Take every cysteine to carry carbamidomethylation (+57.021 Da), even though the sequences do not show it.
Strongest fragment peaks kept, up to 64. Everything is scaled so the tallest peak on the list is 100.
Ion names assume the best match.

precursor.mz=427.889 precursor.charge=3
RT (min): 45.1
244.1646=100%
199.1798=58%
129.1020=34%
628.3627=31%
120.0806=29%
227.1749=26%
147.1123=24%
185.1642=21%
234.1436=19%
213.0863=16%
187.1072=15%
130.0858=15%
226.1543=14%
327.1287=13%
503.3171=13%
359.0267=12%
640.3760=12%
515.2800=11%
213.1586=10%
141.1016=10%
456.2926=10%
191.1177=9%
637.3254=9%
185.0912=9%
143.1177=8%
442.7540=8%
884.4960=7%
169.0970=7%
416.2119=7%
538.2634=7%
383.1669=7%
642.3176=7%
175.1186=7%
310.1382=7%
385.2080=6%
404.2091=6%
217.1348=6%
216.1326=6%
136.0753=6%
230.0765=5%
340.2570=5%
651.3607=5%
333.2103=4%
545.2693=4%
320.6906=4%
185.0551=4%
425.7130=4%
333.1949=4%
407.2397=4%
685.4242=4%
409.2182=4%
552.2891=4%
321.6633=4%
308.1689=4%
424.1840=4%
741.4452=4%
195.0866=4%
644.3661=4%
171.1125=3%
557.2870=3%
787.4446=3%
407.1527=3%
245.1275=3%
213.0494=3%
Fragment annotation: 120.0806 -> immonium F, 129.1020 -> y1-H2O+, 130.0858 -> y1-NH3+, 141.1016 -> a2+, 147.1123 -> y1+, 169.0970 -> b2+, 216.1326 -> y2-H2O+, 234.1436 -> y2+, 308.1689 -> internal-HGI, 320.6906 -> y6++, 327.1287 -> internal-PDN, 333.2103 -> y3+, 404.2091 -> y11+++, 407.2397 -> internal-HGIV, 424.1840 -> internal-PDNP, 442.7540 -> y8++, 503.3171 -> y5+, 552.2891 -> internal-PFHGI, 557.2870 -> y10++, 640.3760 -> y6+, 651.3607 -> internal-PFHGIV, 787.4446 -> y7+, 884.4960 -> y8+
Shortlist:
1. APDNPFHGIVSK - 0.99
Molecular formula: C58H88N16O17
Matched intensity: 33%
Protein match: Vacuolar protein sorting-associated protein 53 homolog (Vps53, Q8CCB4)
Location: 412-423
Protein's organism: Mus musculus
Measured neutral mass: 1280.645 Da
Residues whose order the peaks leave open: D3-N4, G8-I9

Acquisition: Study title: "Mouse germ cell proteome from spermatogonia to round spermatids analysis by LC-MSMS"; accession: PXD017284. Sampled organism(s): Mus musculus. Enzyme: trypsin. Spectra were acquired by HCD fragmentation; the instrument was Q Exactive HF.